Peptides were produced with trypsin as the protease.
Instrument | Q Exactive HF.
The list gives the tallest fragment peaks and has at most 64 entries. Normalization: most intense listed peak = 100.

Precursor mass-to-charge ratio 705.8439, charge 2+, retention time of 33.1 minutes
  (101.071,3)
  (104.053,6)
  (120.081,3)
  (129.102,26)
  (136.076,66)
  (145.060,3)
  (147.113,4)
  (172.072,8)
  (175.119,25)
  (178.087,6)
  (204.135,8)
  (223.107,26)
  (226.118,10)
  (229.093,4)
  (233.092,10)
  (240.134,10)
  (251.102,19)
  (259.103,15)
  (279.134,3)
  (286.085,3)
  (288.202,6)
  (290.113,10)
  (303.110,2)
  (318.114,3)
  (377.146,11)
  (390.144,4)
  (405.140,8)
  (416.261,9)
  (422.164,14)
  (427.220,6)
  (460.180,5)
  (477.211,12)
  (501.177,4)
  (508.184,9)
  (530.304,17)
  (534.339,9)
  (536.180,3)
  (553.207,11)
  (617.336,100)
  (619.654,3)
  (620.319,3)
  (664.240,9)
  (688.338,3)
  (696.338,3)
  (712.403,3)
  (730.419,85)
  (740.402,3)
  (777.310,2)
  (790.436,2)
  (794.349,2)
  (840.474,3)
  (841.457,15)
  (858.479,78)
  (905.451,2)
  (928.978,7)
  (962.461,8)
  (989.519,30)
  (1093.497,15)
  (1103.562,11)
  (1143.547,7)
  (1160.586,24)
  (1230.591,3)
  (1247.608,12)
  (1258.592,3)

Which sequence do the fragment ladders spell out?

Precursor at m/z 705.8439 and 2+, hence neutral mass 1409.673 Da.

y ladder from the C-terminus, baseline water + proton = 19.018:
y1 175.119: +156.101 = R
y2 288.202: +113.083 = L/I
y3 416.261: +128.059 = Q
y4 530.304: +114.043 = N
y5 617.336: +87.032 = S
y6 730.419: +113.083 = L/I
y7 858.479: +128.060 = Q
y8 989.519: +131.040 = M
y9 1103.562: +114.043 = N
y10 1160.586: +57.024 = G
y11 1247.608: +87.022 = S
MH+ - last y ion: 163.07 = Y

b ions, from the N-terminus, starting at a proton (1.007):
b2 251.102: +250.095 = tentatively S + Y, order unknown
b4 422.164: +171.062 = tentatively G + N, order unknown
b5 553.207: +131.043 = M
b7 794.349: +241.142 = tentatively L/I + Q, order unknown

The match is YSGNMQISNQLR (calculated mass 1409.672 Da). The masses do not tell L from I, so that choice is not read from the ladders.

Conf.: very strong, 99%
Interpreted peaks:
imm Q	101.071
imm M	104.053
imm Y	136.076
int(SG)	145.060
int(GN)	172.072
y1	175.119
a2	223.107
b2-H2O	233.092
b2	251.102
int(SGN)	259.103
y2	288.202
b3-H2O	290.113
int(GNM)	303.110
int(SGNM)	390.144
b4-NH3	405.140
y3	416.261
b4	422.164
y4	530.304
b5-NH3	536.180
b5	553.207
y5	617.336
b6-NH3	664.240
y6-H2O	712.403
y6	730.419
b7	794.349
y7-H2O	840.474
y7-NH3	841.457
y7	858.479
y8	989.519
y9	1103.562
y10-NH3	1143.547
y10	1160.586
y11-NH3	1230.591
y11	1247.608